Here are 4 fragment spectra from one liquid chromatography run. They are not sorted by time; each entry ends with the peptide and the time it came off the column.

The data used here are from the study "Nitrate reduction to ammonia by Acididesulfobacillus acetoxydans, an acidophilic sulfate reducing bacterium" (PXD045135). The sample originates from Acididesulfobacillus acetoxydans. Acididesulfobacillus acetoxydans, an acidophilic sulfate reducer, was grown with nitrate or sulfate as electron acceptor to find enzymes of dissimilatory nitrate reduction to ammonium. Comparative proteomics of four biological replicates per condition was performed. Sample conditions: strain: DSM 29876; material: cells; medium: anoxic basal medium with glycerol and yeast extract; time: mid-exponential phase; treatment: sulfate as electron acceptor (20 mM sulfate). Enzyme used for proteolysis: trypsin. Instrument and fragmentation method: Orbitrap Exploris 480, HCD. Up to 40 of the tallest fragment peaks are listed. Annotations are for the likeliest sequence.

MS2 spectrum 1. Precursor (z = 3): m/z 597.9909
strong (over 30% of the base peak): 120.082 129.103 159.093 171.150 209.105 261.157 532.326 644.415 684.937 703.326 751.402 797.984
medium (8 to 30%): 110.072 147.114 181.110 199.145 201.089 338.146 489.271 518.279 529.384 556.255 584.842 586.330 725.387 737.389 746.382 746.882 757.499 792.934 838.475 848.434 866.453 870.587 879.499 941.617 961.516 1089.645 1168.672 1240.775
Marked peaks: 147.114 (y1 +K) | 261.157 (y2 +N) | 489.271 (y4 +ID) | 751.402 (y6 +YV) | 879.499 (y7 +K) | 1089.645 (y9 +PL) | 209.105 (b2 +AH) | 338.146 (b3 +E) | 556.255 (b5 +FA) | 703.326 (b6 +F) | 129.103 (y1-18) | 181.110 (a2) | 110.072 (Imm-H) | 120.082 (Imm-F)
First choice: AHEFAFPLKYVIDNK
Conf.: 99%
Further peaks fit a co-eluting peptide: VVPEKDALALIDLKIR [z=3] - 199.145 (b2) | 529.384 (y4) | 644.415 (y5) | 757.499 (y6) | 870.587 (y7) | 941.617 (y8) | 1240.775 (y11)
Recorded at 32.1 min

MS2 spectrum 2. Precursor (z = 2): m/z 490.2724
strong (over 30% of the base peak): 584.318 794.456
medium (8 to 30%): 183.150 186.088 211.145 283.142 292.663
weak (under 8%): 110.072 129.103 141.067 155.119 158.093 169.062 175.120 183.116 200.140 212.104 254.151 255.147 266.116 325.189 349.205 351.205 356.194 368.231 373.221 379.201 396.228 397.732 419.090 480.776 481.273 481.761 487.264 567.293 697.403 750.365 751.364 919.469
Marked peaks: 175.120 (y1 +R) | 373.221 (y3 +PT) | 487.264 (y4 +N) | 584.318 (y5 +P) | 292.663 (y5^2) | 697.403 (y6 +L) | 349.205 (y6^2) | 794.456 (y7 +P) | 397.732 (y7^2) | 186.088 (b2 +AN) | 283.142 (b3 +P) | 396.228 (b4 +L) | 356.194 (y3-17) | 567.293 (y5-17) | 169.062 (b2-17) | 266.116 (b3-17) | 379.201 (b4-17) | 158.093 (a2) | 255.147 (a3) | 368.231 (a4) | 481.761 (p-17^2) | 183.150 (internal-PL-28) | 211.145 (internal-PL) | 212.104 (internal-NP) | 325.189 (internal-NPL)
First choice: ANPLPNPTR
Conf.: 99%
Recorded at 11.5 min

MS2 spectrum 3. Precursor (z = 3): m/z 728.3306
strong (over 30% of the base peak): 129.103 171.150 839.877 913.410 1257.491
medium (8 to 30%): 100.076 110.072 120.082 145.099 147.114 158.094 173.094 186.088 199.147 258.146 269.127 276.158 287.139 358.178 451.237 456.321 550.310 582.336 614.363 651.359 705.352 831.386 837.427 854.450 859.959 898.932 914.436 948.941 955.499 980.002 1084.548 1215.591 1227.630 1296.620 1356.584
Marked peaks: 147.114 (y1 +K) | 276.158 (y2 +E) | 854.450 (y7) | 955.499 (y8 +T) | 1084.548 (y9 +E) | 1215.591 (y10 +M) | 839.877 (y14^2) | 913.410 (y15^2 +F) | 948.941 (y16^2 +A) | 173.094 (b2 +AT) | 287.139 (b3 +N) | 358.178 (b4 +A) | 129.103 (y1-18) | 258.146 (y2-18) | 837.427 (y7-17) | 831.386 (y14-17^2) | 269.127 (b3-18) | 145.099 (a2) | 110.072 (Imm-H) | 120.082 (Imm-F)
First choice: ATNAFGENYMETHNDVLEK
Conf.: 99%
Recorded at 23.9 min

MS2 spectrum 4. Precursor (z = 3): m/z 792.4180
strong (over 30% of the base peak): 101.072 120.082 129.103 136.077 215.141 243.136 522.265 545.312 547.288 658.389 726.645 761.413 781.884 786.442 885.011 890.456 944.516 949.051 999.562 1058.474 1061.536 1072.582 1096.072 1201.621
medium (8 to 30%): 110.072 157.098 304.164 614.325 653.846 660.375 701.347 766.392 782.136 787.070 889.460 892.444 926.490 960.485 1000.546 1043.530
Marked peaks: 304.164 (y2 +ER) | 545.312 (y4 +LQ) | 658.389 (y5 +I) | 786.442 (y6 +Q) | 944.516 (y8 +GT) | 1072.582 (y9 +Q) | 1201.621 (y10 +E) | 243.136 (b2 +LE) | 614.325 (b5 +EKN) | 889.460 (b7 +FQ) | 960.485 (b8 +A) | 1061.536 (b9 +T) | 1043.530 (b9-18) | 522.265 (b9-18^2) | 215.141 (a2) | 101.072 (Imm-Q) | 120.082 (Imm-F)
First choice: LEEKNFQATLEQGTQILQER
Conf.: 99%
Recorded at 32.1 min